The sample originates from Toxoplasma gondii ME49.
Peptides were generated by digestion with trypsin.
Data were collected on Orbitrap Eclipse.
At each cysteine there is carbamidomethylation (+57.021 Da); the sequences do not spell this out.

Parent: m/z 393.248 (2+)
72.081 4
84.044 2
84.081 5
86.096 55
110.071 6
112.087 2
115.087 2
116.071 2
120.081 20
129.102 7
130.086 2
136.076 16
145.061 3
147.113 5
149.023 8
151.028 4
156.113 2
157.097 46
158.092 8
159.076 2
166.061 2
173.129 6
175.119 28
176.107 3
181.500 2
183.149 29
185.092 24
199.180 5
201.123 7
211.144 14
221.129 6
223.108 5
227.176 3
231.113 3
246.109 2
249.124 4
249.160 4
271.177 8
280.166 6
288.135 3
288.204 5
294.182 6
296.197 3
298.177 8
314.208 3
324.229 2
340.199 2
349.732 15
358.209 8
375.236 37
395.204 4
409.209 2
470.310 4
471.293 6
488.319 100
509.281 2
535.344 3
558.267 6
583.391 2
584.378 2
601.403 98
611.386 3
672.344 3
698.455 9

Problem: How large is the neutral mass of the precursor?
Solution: 784.481 Da. Working: subtract the proton mass 1.00728 from the m/z, then multiply by 2.

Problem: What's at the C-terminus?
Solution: Arginine (R)

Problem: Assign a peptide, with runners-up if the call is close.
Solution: SPLLSLR
Est. probability: 0.99
Other candidates: nothing close

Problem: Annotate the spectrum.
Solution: 86.096 [immonium L/I] | 112.087 [immonium R-NH3] | 157.097 [a2] | 158.092 [y1-NH3] | 173.129 [int. LS-CO] | 175.119 [y1] | 183.149 [int. PL-CO] | 185.092 [b2] | 199.180 [int. LL-CO] | 201.123 [int. LS] | 211.144 [int. PL] | 227.176 [int. LL] | 271.177 [y2-NH3] | 280.166 [b3-H2O] | 288.204 [y2] | 296.197 [int. LLS-H2O] | 298.177 [b3] | 314.208 [int. LLS] | 324.229 [int. PLL] | 349.732 [y6++] | 358.209 [y3-NH3] | 375.236 [y3] | 470.310 [y4-H2O] | 471.293 [y4-NH3] | 488.319 [y4] | 583.391 [y5-H2O] | 584.378 [y5-NH3] | 601.403 [y5] | 698.455 [y6]

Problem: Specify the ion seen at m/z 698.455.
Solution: The peak at m/z 698.455 comes from y6, that is, the last 6 residues (PLLSLR), charge 1+.

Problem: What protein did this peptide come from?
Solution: NADPH--hemoprotein reductase (TGME49_219630, S8G8K4), residues 627 to 633; the same sequence is also encoded elsewhere (other genes: 1).

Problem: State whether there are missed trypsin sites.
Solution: No.